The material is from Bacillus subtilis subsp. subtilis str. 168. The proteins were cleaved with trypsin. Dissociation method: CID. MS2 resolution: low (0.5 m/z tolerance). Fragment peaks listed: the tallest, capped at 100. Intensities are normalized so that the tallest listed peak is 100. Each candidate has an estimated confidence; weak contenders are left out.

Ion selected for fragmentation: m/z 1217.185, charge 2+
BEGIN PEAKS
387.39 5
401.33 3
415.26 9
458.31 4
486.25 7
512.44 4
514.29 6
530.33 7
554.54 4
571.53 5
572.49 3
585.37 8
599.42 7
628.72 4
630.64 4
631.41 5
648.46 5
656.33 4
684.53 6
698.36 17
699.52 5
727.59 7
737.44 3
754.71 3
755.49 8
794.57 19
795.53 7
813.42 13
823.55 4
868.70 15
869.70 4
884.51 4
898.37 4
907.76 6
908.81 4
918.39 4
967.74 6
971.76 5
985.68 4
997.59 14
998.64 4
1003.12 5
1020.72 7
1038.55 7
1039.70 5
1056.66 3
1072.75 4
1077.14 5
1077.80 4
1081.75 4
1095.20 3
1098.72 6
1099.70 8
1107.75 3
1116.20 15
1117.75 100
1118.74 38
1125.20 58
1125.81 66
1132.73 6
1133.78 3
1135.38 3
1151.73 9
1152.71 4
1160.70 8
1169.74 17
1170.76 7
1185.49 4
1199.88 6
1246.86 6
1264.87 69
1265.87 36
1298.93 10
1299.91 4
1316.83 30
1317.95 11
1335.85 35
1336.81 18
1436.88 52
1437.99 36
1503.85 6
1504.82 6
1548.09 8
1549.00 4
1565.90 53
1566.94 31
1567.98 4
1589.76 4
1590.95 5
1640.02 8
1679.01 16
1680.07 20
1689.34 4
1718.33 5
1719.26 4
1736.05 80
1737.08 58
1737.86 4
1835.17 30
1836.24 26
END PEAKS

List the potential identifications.
LAPFGIVGLETAFPLLYTHFVK (prob. 99%)

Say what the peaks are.
y9 at 1117.75 | y15 at 1736.05 | y10 at 1264.87 | y20++ at 1125.20 | y15 13C at 1737.08 | y13 at 1565.90 | y12 at 1436.88 | y9 13C at 1118.74 | y12 13C at 1437.99 | y10 13C at 1265.87 | y11 at 1335.85 | y13 13C at 1566.94 | b13 at 1316.83 | y16 at 1835.17 | y16 13C at 1836.24 | y14 13C at 1680.07 | y6 at 794.57 | y11 13C at 1336.81 | b7 at 698.36 | b12 at 1169.74 | y14 at 1679.01 | y20-H2O++ at 1116.20 | b9 or y15++ at 868.70 | b10 at 997.59 | b13 13C at 1317.95 | b13-H2O at 1298.93 | b12-H2O at 1151.73 | y9-H2O at 1099.70 | b16 at 1640.02 | b8 at 755.49 | y21++ at 1160.70 | a8 at 727.59 | y6 13C at 795.53 | b12 13C at 1170.76 | b6 at 599.42 | b5 at 486.25 | y8 at 1020.72 | y4 at 530.33 | y10-H2O at 1246.86 | b11 at 1098.72 | a6 at 571.53 | y5 at 631.41 | b7 13C at 699.52 | y18++ at 1003.12 | b13-H2O 13C at 1299.91 | a5 at 458.31 | y4-H2O at 512.44 | b10 13C at 998.64 | b12-H2O 13C at 1152.71 | a4 at 401.33 | b8-H2O at 737.44